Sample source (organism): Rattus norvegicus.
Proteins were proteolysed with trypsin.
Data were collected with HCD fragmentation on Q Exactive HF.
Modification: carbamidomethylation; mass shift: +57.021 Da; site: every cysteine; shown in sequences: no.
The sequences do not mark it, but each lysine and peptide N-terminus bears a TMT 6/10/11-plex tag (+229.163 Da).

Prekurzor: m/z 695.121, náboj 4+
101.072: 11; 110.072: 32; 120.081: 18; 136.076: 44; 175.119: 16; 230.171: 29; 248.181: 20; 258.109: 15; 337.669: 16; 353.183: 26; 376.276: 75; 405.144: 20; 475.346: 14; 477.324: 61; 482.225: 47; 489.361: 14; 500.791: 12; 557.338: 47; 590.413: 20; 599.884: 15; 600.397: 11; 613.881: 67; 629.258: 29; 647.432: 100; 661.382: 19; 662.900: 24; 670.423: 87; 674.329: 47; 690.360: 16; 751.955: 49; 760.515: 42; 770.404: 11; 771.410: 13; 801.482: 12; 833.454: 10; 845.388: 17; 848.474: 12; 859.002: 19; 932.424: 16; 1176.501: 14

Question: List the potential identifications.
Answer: DLKPSNILYVDESGNPECLR
P(correct): 99%

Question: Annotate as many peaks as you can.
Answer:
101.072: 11 none; 110.072: 32 none; 120.081: 18 none; 136.076: 44 immonium Y; 175.119: 16 y1; 230.171: 29 intact tag; 248.181: 20 none; 258.109: 15 none; 337.669: 16 y5^2; 353.183: 26 none; 376.276: 75 none; 405.144: 20 none; 475.346: 14 none; 477.324: 61 none; 482.225: 47 none; 489.361: 14 none; 500.791: 12 none; 557.338: 47 b6^2; 590.413: 20 none; 599.884: 15 none; 600.397: 11 none; 613.881: 67 b7^2; 629.258: 29 none; 647.432: 100 none; 661.382: 19 none; 662.900: 24 none; 670.423: 87 b8^2; 674.329: 47 y5; 690.360: 16 none; 751.955: 49 b9^2; 760.515: 42 none; 770.404: 11 none; 771.410: 13 none; 801.482: 12 b10^2; 833.454: 10 none; 845.388: 17 y7; 848.474: 12 none; 859.002: 19 b11^2; 932.424: 16 y8; 1176.501: 14 y10

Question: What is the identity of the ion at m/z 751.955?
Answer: The ion b9^2 accounts for m/z 751.955: the first 9 residues (DLKPSNILY), charge 2+.

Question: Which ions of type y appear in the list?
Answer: y1, y5, y7, y8 and y10.

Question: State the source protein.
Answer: Ribosomal protein S6 kinase alpha-1 (Rps6ka1, Q63531), residues 535 to 554.

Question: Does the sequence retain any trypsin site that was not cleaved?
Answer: There are none.